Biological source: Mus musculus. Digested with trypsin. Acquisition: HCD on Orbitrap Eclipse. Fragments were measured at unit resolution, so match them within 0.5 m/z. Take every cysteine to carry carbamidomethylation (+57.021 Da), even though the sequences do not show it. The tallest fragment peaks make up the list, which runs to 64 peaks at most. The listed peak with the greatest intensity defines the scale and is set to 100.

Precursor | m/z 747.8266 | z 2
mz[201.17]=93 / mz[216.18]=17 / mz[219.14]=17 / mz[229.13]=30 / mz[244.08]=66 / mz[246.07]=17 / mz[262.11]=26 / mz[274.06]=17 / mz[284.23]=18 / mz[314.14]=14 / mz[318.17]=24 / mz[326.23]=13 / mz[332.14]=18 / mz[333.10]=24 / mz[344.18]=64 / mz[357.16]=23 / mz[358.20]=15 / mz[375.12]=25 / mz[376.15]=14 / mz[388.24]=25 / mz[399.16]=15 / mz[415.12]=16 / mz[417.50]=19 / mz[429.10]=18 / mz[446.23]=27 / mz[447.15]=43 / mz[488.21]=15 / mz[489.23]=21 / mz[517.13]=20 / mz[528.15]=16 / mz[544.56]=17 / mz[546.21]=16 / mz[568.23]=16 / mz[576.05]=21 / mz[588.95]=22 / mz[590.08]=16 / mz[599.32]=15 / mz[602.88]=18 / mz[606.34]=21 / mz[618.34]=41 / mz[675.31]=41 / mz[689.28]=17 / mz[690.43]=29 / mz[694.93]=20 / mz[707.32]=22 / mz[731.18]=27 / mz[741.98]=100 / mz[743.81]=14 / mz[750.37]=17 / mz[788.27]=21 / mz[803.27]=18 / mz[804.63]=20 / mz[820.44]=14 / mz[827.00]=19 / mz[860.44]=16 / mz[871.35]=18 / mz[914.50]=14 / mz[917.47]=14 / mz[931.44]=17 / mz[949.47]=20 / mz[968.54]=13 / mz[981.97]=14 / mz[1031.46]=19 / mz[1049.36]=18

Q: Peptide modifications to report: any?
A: Negative.

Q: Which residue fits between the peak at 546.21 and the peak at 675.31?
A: A residue mass of 129.04, that of glutamate (E), matches the observed gap of 129.10.

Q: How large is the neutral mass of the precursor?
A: Multiplying (m/z − 1.00728) by 2 gives a neutral mass of 1493.639 Da.

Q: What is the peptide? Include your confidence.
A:
* VEDMAELTCLNEA: 0.99

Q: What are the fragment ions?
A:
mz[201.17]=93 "a2" / mz[216.18]=17 "?" / mz[219.14]=17 "y2" / mz[229.13]=30 "b2" / mz[244.08]=66 "?" / mz[246.07]=17 "?" / mz[262.11]=26 "?" / mz[274.06]=17 "?" / mz[284.23]=18 "?" / mz[314.14]=14 "?" / mz[318.17]=24 "?" / mz[326.23]=13 "b3-H2O" / mz[332.14]=18 "?" / mz[333.10]=24 "y3" / mz[344.18]=64 "b3" / mz[357.16]=23 "?" / mz[358.20]=15 "?" / mz[375.12]=25 "?" / mz[376.15]=14 "?" / mz[388.24]=25 "?" / mz[399.16]=15 "?" / mz[415.12]=16 "?" / mz[417.50]=19 "?" / mz[429.10]=18 "?" / mz[446.23]=27 "y4" / mz[447.15]=43 "a4" / mz[488.21]=15 "?" / mz[489.23]=21 "?" / mz[517.13]=20 "?" / mz[528.15]=16 "b5-H2O" / mz[544.56]=17 "?" / mz[546.21]=16 "b5" / mz[568.23]=16 "?" / mz[576.05]=21 "?" / mz[588.95]=22 "?" / mz[590.08]=16 "?" / mz[599.32]=15 "?" / mz[602.88]=18 "?" / mz[606.34]=21 "y5" / mz[618.34]=41 "?" / mz[675.31]=41 "b6" / mz[689.28]=17 "y6-H2O" / mz[690.43]=29 "?" / mz[694.93]=20 "?" / mz[707.32]=22 "y6" / mz[731.18]=27 "?" / mz[741.98]=100 "?" / mz[743.81]=14 "?" / mz[750.37]=17 "?" / mz[788.27]=21 "b7" / mz[803.27]=18 "?" / mz[804.63]=20 "?" / mz[820.44]=14 "y7" / mz[827.00]=19 "?" / mz[860.44]=16 "?" / mz[871.35]=18 "b8-H2O" / mz[914.50]=14 "?" / mz[917.47]=14 "?" / mz[931.44]=17 "y8-H2O" / mz[949.47]=20 "y8" / mz[968.54]=13 "?" / mz[981.97]=14 "?" / mz[1031.46]=19 "b9-H2O" / mz[1049.36]=18 "b9"

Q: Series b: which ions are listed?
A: b2, b3, b5, b6, b7 and b9.

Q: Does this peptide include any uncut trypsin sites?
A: Missed cleavages: none.

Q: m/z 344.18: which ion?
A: For m/z 344.18, the assignment is b3: the first 3 residues (VED), charge 1+.